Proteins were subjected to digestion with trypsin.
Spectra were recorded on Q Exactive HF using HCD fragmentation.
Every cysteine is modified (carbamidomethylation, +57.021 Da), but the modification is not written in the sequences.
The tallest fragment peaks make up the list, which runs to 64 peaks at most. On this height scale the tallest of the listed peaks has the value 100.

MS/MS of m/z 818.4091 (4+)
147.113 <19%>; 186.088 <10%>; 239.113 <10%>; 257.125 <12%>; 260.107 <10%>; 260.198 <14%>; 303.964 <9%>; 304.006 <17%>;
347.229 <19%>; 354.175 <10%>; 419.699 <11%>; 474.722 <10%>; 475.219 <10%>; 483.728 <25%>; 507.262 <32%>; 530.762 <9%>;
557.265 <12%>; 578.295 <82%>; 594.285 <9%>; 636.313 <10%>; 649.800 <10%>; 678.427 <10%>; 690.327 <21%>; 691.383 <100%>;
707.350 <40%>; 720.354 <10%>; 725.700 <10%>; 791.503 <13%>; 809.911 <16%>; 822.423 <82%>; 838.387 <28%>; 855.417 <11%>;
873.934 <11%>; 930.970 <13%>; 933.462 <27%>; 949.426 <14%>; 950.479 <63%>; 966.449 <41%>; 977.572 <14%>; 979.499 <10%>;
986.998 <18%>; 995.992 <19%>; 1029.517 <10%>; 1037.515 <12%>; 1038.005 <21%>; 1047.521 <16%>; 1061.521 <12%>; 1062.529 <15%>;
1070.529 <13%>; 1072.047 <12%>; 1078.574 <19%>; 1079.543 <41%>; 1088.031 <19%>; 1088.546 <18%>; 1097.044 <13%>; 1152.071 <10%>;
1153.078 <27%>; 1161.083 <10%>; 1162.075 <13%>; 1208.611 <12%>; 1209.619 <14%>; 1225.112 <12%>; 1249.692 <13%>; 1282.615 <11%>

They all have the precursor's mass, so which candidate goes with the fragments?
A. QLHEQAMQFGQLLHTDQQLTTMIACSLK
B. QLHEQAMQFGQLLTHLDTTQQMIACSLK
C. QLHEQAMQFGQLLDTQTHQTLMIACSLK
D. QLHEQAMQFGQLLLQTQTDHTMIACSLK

Answer: B
Tally of matched b and y ions: 23 for A, 27 for B, 23 for C and 24 for D.

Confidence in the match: 98%
Marked peaks: [(147.113, "y1"), (186.088, "int(GQ)"), (239.113, "int(TH)"), (257.125, "int(QQ)"), (260.107, "int(MQ)"), (260.198, "y2"), (347.229, "y3"), (354.175, "b6(2+)"), (419.699, "b7(2+)"), (474.722, "b8-18(2+)"), (475.219, "b8-17(2+)"), (483.728, "b8(2+)"), (507.262, "y4"), (530.762, "y9-18(2+)"), (557.265, "b9(2+)"), (578.295, "y5"), (636.313, "b5"), (649.800, "b11(2+)"), (690.327, "b6-17"), (691.383, "y6"), (707.350, "b6"), (822.423, "y7"), (838.387, "b7"), (855.417, "y22(3+)"), (873.934, "y15(2+)"), (933.462, "y8-17"), (949.426, "b8-17"), (950.479, "y8"), (966.449, "b8"), (986.998, "y17(2+)"), (995.992, "b17(2+)"), (1037.515, "b18-18(2+)"), (1038.005, "b18-17(2+)"), (1061.521, "y9-17"), (1062.529, "y9-17+i"), (1070.529, "y19-18(2+)"), (1079.543, "y19(2+)"), (1088.031, "b19-18(2+)"), (1088.546, "b19-17(2+)"), (1097.044, "b19(2+)"), (1152.071, "b20-18(2+)"), (1153.078, "y20(2+)"), (1161.083, "b20(2+)"), (1208.611, "y21-17(2+)"), (1225.112, "b21(2+)"), (1282.615, "y22(2+)")]